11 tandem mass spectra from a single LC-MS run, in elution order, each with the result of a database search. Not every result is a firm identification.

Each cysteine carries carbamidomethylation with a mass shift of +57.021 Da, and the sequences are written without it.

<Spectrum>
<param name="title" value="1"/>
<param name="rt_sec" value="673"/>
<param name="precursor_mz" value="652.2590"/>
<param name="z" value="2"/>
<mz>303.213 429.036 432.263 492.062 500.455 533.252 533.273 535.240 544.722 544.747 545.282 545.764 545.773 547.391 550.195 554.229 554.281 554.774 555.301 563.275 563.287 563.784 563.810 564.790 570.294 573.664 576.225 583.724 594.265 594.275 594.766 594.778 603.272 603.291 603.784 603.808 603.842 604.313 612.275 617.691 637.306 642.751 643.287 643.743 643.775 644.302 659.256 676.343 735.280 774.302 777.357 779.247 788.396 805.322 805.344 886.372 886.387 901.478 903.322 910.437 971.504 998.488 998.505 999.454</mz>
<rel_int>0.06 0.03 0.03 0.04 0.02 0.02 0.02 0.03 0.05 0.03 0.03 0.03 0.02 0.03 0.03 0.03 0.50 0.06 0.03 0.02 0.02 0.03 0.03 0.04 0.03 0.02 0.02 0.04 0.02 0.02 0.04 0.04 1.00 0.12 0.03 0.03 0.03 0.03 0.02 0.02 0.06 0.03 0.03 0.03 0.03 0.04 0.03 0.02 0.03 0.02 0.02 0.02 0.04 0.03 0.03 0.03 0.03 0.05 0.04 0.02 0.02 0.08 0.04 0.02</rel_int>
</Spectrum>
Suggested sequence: HS(+79.97)LAST(+79.97)DEKR
Posterior probability: 70%
Alternative assignments: HS(+79.97)LAS(+79.97)TDEKR (30%)
Taxon: Homo sapiens
Ions assigned for the leading candidate: y2 (303.213) | y3 (432.263) | b5 (576.225) | y9^2 (583.724) | prec-98^2 (603.272) | prec-17^2 (643.743) | b6-98 (659.256) | y7-98 (788.396) | y7 (886.372) | y8-98 (901.478) | b8-98 (903.322) | y8 (999.454)

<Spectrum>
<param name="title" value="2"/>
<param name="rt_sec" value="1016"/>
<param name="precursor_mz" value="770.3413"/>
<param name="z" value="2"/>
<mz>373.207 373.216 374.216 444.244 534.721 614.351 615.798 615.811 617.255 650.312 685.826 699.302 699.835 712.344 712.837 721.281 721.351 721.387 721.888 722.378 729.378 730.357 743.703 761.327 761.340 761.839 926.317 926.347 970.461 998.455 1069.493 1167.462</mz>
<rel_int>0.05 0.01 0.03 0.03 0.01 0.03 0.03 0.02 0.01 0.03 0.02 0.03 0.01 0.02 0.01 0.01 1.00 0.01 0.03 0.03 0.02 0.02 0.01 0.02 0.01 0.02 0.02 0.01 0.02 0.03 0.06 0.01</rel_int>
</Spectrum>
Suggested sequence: AAS(+79.97)DTERDGLAPEK
Posterior probability: 95%
Alternative assignments: n/a
Molecular formula: C59H99N18O28P
Theoretical neutral mass: 1538.6614 Da
Precursor error: +4.3 ppm
Intensity explained: 85%
Bonds covered: 6 of 13
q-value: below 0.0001
Taxon: Homo sapiens
Ions assigned: y3 (373.207) | y4 (444.244) | y6 (614.351) | y11^2 (615.798) | y12-98^2 (650.312) | y13-98^2 (685.826) | y12^2 (699.302) | y7-17 (712.344) | prec-98^2 (721.351) | y7 (729.378) | prec-18^2 (761.327) | prec-17^2 (761.839) | b8 (926.317) | b10-98 (998.455) | b11-98 (1069.493) | b11 (1167.462)

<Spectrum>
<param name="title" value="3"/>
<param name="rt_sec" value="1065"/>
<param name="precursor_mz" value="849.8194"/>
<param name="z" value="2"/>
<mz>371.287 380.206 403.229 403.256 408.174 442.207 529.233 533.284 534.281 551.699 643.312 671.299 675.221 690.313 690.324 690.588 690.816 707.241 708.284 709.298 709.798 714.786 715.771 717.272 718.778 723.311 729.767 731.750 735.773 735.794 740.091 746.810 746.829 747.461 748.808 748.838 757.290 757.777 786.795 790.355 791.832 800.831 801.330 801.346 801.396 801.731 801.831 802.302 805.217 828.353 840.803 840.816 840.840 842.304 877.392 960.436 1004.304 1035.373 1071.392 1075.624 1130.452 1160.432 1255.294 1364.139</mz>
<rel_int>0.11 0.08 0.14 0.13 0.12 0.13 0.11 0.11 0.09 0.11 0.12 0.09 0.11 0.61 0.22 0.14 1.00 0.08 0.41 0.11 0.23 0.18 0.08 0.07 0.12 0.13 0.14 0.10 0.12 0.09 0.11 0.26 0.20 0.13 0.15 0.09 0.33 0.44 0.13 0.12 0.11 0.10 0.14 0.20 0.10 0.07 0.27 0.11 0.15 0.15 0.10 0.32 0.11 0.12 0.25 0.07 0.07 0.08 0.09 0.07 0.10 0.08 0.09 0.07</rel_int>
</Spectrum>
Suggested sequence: QGPPCS(+79.97)DSEEEVER
Posterior probability: 90%
Alternative assignments: n/a
Molecular formula: C63H100N19O32PS
Theoretical neutral mass: 1697.6240 Da
Precursor error: +0.1 ppm
Intensity explained: 20%
Bonds covered: 4 of 13
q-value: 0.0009
Taxon: Homo sapiens
Ions assigned: y3 (403.229) | y5-18 (643.312) | y12-98^2 (708.284) | y12^2 (757.290) | y6 (790.355) | prec-98^2 (800.831) | prec-98^2 M+1 (801.330) | b7-17 (805.217) | prec-18^2 (840.816) | y7 (877.392)

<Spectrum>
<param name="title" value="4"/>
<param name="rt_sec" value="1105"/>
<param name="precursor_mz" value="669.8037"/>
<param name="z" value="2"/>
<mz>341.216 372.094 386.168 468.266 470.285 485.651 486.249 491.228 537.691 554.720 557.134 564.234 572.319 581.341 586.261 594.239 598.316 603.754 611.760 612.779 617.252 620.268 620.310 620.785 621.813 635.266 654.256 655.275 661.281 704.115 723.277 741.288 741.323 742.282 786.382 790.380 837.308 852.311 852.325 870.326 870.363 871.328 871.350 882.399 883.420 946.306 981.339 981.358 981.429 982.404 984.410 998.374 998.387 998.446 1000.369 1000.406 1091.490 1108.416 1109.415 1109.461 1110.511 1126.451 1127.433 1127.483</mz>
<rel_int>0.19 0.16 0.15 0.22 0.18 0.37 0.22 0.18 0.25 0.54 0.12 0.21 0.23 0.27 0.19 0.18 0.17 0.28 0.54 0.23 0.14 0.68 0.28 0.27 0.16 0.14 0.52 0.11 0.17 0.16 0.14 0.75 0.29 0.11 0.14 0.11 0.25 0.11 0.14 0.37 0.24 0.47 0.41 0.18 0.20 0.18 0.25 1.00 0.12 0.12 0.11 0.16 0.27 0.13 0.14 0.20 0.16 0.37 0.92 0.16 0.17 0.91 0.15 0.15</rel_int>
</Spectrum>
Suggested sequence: VIQQESY(+79.97)TYK
Posterior probability: 75%
Alternative assignments: VIQQESYTY(+79.97)K (25%)
Taxon: Homo sapiens
Ions assigned for the leading candidate: b3 (341.216) | int. QQE (386.168) | y8-18^2 (554.720) | b5 (598.316) | y9-17^2 (611.760) | y9^2 (620.268) | y4 (654.256) | prec-17^2 (661.281) | y5-18 (723.277) | y5 (741.288) | y6-18 (852.311) | y6 (870.326) | y7-17 (981.358) | y7 (998.387) | y8-18 (1108.416) | y8-17 (1109.415) | y8 (1126.451)

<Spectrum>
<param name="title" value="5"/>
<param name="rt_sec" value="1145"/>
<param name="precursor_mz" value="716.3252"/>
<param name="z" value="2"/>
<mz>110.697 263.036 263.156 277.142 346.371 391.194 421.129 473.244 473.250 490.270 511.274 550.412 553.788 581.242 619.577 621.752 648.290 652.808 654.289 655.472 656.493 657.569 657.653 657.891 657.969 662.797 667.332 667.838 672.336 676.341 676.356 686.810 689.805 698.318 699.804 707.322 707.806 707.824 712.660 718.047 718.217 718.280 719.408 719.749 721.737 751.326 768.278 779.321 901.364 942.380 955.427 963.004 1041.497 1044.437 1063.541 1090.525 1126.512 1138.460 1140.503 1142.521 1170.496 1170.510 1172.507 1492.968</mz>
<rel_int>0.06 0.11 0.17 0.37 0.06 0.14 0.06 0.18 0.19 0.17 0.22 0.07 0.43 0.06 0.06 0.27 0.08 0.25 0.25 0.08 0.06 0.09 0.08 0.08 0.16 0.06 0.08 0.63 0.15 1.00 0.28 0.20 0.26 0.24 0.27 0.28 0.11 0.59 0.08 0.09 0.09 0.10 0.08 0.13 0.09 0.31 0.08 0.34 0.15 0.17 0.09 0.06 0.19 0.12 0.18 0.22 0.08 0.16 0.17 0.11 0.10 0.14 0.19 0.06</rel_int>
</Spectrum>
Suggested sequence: HRIY(+79.97)EYVESR
Posterior probability: 95%
Alternative assignments: n/a
Molecular formula: C60H91N18O21P
Theoretical neutral mass: 1430.6344 Da
Precursor error: +1.0 ppm
Intensity explained: 21%
Bonds covered: 5 of 9
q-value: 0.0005
Taxon: Homo sapiens
Ions assigned: b2-17 (277.142) | y3 (391.194) | y4-17 (473.244) | y4 (490.270) | prec-98^2 (667.332) | prec-18^2 (707.322) | prec-17^2 (707.806) | a5 (751.326) | b5 (779.321) | b6 (942.380) | y8 (1138.460) | b8 (1170.496)

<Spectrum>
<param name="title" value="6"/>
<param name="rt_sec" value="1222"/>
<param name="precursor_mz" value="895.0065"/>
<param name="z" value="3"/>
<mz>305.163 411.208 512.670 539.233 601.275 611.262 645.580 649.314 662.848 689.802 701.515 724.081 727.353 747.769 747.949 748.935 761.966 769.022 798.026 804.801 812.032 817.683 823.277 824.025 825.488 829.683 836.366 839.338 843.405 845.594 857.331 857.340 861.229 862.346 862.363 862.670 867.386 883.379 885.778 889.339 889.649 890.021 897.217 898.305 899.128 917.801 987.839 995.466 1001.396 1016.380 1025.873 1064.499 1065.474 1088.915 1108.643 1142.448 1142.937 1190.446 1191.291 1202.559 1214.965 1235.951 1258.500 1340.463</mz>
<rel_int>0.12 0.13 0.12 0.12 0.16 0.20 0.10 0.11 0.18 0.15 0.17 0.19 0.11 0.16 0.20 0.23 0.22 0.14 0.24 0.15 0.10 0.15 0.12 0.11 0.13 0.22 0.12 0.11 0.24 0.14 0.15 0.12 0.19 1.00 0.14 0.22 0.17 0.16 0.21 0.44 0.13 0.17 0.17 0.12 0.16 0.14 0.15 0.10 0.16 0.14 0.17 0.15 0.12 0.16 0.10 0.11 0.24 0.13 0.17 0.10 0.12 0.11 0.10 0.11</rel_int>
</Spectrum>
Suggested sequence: RGS(+79.97)QSDEDS(+79.97)CSLHSQTLSEDER
Posterior probability: 35%
Alternative assignments: RGSQS(+79.97)DEDS(+79.97)CSLHSQTLSEDER (30%); RGS(+79.97)QSDEDSCS(+79.97)LHSQTLSEDER (10%); RGSQS(+79.97)DEDSCS(+79.97)LHSQTLSEDER (10%)
Taxon: Homo sapiens
Ions assigned for the leading candidate: b4-98 (411.208) | b9-98^2 (512.670) | y10^2 (601.275) | y11-17^2 (649.314) | b14-98^2 (804.801) | b7-17 (823.277) | b8-98 (857.340) | prec-98^3 (862.346) | prec-17^3 (889.339) | b15^2 (917.801) | b17-17^2 (1016.380) | y9 (1064.499) | y19-18^2 (1142.937) | b20^2 (1190.446) | y21-98^2 (1214.965)

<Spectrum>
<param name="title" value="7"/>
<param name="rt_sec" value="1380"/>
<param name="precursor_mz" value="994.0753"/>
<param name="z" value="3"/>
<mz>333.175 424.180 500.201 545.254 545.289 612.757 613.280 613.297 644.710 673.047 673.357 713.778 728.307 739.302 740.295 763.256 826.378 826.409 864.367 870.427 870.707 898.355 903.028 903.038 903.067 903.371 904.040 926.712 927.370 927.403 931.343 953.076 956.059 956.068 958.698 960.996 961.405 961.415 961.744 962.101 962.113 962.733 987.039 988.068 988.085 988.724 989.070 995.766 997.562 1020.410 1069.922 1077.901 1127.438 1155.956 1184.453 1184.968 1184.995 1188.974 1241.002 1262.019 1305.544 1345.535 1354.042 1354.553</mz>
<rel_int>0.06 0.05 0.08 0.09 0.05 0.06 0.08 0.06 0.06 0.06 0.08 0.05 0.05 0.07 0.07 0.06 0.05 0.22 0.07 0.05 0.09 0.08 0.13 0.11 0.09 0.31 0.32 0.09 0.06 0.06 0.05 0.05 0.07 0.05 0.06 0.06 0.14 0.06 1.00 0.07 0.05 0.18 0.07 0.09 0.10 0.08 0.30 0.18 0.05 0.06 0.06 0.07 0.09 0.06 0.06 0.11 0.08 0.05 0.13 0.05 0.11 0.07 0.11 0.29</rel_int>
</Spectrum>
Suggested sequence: DSAPELNVS(+79.97)SS(+79.97)ETEEDKEEAKPDGEK
Posterior probability: 20%
Alternative assignments: DSAPELNVS(+79.97)S(+79.97)SETEEDKEEAKPDGEK (20%); DSAPELNVSS(+79.97)S(+79.97)ETEEDKEEAKPDGEK (20%); DSAPELNVS(+79.97)SSET(+79.97)EEDKEEAKPDGEK (10%)
Ions assigned for the leading candidate: y3 (333.175) | b5 (500.201) | y5 (545.254) | b6 (613.280) | y6 (673.357) | b8 (826.409) | y23^3 (903.038) | y23^3 M+1 (903.371) | y24^3 (926.712) | prec-98^3 (961.405) | prec-18^3 (988.068) | b19-98^2 (1069.922) | y18^2 (1077.901) | y19^2 (1127.438) | y20^2 (1184.453) | y21^2 (1241.002) | y22^2 (1305.544) | y23-17^2 (1345.535) | y23^2 (1354.042) | y23^2 M+1 (1354.553)

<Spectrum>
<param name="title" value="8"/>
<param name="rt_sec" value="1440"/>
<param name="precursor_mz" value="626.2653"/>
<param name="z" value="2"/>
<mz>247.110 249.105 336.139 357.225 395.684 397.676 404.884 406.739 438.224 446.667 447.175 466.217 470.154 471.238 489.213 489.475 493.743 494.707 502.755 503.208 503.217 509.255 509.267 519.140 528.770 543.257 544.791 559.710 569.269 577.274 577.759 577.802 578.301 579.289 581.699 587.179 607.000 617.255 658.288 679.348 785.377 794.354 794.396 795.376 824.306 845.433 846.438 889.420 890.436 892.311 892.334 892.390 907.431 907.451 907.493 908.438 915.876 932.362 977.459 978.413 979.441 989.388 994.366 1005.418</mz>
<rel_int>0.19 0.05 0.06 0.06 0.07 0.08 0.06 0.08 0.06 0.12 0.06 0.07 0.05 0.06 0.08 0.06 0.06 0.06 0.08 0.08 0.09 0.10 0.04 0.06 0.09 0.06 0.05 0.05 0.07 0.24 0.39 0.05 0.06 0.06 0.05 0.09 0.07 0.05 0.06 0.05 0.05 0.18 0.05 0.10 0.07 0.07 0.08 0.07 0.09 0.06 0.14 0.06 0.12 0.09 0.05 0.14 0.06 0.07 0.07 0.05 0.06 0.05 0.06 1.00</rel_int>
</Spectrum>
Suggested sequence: TRHNS(+79.97)TDLPM
Posterior probability: 70%
Alternative assignments: TRHNST(+79.97)DLPM (25%)
Taxon: Homo sapiens
Ions assigned for the leading candidate: y2 (247.110) | b7-98^2 (397.676) | b7^2 (446.667) | b8^2 (503.208) | b4 (509.255) | prec-98^2 (577.274) | prec-18^2 (617.255) | b7-98 (794.354) | b7 (892.334) | b8-98 (907.431) | b8-98 M+1 (908.438) | y8 (994.366) | b8 (1005.418)

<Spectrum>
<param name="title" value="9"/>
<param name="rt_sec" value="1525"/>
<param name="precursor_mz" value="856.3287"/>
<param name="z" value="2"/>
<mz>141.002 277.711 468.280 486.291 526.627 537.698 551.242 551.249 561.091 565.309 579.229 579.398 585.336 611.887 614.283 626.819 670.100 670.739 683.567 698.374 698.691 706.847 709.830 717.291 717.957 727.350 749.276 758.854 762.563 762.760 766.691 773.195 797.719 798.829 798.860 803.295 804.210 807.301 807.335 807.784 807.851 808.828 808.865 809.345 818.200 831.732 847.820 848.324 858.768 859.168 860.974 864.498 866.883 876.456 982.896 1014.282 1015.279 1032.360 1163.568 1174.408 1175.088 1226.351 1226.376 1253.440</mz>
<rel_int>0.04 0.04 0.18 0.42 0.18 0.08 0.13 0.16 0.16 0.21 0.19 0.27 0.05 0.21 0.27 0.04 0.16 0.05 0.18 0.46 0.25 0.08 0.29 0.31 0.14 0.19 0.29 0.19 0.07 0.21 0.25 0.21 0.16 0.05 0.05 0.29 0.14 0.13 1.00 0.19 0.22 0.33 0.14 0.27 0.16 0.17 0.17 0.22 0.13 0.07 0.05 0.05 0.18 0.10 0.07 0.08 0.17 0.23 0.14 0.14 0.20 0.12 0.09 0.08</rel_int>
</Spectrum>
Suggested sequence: RSCFES(+79.97)S(+79.97)PDPELK
Posterior probability: 75%
Alternative assignments: RS(+79.97)CFESS(+79.97)PDPELK (10%)
Taxon: Homo sapiens
Ions assigned for the leading candidate: y4-18 (468.280) | y4 (486.291) | b4 (551.242) | y6 (698.374) | prec-98^2 (807.335) | prec-17^2 (847.820) | prec-17^2 M+1 (848.324) | b7 (1014.282) | y8 (1032.360) | b9 (1226.351)

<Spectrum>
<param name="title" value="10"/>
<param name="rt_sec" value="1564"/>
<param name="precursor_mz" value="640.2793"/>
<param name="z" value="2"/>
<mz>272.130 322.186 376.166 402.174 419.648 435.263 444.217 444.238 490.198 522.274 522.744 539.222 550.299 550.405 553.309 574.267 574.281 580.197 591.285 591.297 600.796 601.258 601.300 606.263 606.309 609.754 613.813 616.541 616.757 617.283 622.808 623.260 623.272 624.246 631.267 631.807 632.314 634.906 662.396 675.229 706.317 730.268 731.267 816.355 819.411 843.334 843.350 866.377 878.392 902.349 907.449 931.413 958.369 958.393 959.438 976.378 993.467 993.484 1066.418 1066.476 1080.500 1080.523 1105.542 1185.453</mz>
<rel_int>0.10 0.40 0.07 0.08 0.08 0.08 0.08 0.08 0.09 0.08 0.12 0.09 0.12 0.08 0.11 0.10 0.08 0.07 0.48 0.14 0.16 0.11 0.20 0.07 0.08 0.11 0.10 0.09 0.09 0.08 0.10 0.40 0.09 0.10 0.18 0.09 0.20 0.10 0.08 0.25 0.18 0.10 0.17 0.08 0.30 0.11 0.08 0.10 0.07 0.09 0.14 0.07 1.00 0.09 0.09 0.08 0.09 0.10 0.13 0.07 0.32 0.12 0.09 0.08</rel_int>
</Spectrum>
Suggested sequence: GRGTY(+79.97)DLDFR
Posterior probability: 90%
Alternative assignments: n/a
Molecular formula: C52H79N16O20P
Theoretical neutral mass: 1278.5394 Da
Precursor error: +3.6 ppm
Intensity explained: 28%
Bonds covered: 4 of 9
Taxon: Homo sapiens
Ions assigned: y2 (322.186) | y4 (550.299) | prec-98^2 (591.285) | prec-18^2 (631.267) | b6 (730.268) | b7 (843.334) | b8 (958.369) | y8 (1066.418)

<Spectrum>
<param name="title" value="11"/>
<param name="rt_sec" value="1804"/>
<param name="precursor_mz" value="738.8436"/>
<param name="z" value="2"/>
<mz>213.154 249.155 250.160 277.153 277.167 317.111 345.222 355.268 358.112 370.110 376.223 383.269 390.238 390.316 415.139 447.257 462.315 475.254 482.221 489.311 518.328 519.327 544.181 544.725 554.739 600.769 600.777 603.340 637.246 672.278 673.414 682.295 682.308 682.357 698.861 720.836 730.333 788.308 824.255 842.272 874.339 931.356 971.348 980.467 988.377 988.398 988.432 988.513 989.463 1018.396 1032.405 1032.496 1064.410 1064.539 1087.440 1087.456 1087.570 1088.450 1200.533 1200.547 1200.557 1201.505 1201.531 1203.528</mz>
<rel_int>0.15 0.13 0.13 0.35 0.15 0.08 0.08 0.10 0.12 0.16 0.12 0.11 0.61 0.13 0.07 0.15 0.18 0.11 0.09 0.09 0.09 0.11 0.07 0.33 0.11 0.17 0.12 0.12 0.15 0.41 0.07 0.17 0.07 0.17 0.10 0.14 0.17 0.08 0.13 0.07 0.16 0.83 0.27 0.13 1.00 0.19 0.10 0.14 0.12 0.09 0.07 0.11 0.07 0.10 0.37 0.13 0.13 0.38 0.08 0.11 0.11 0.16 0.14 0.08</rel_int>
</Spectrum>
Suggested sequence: LYIVGGSDPY(+79.97)GQK
Posterior probability: 99%
Alternative assignments: n/a
Molecular formula: C64H98N15O23P
Theoretical neutral mass: 1475.6698 Da
Precursor error: +2.0 ppm
Intensity explained: 50%
Bonds covered: 7 of 12
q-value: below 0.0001
Taxon: Homo sapiens
Ions assigned: a2 (249.155) | b2 (277.153) | int. GGSD (317.111) | int. YIV (376.223) | b3 (390.238) | b4 (489.311) | y11^2 (600.769) | b6 (603.340) | y5 (672.278) | y12^2 (682.295) | prec-17^2 (730.333) | y7 (874.339) | y8 (931.356) | y9-17 (971.348) | y9 (988.377) | y10 (1087.440) | y10 M+1 (1088.450) | y11 (1200.533)

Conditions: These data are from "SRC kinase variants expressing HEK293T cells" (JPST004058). Organism: Homo sapiens. Recorded for this sample: strain: HEK293T; material: cell lysate; extract: TiO2 phosphopeptide enrichment. The protein sample was treated with trypsin for digestion.